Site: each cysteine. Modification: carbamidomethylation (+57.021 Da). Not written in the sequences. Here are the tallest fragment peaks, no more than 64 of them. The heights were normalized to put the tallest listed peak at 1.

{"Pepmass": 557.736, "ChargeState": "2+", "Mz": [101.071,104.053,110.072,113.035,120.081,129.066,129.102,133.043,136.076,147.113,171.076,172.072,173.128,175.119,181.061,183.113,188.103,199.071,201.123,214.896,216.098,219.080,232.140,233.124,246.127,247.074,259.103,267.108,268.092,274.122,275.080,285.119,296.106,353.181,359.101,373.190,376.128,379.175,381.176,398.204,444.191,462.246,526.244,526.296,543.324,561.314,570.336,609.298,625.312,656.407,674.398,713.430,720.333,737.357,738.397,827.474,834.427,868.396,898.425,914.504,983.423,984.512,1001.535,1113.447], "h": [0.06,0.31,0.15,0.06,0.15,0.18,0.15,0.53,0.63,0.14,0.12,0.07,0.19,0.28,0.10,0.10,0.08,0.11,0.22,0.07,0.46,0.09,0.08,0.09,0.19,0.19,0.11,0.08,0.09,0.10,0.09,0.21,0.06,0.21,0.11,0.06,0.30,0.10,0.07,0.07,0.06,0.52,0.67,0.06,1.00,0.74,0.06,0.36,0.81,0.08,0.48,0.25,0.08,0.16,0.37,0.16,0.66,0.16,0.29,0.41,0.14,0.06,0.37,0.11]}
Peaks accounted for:
y1 175.119
y5 609.298
y6 737.357
y7 868.396
y8 983.423
b2 247.074
y6-17 720.333
a2 219.080
imm. Q 101.071
imm. M 104.053
imm. F 120.081
Suggested sequence: MDMQGTFER (fairly confident, 90%)
Molecular formula: C45H71N13O16S2
Bond coverage: 5 of 8
Residues the ladder does not order: G5-E8

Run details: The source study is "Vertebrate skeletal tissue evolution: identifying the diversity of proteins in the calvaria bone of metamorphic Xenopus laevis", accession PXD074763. Taxon: Xenopus laevis. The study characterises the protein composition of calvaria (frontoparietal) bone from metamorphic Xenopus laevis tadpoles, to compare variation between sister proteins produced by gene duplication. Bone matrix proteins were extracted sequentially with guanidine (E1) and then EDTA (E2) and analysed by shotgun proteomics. Digestion protease: trypsin. The experiment used Q Exactive HF-X as its mass spectrometer. The peak lists were processed by MaxQuant, which moves fragments of known charge to their 1+ m/z.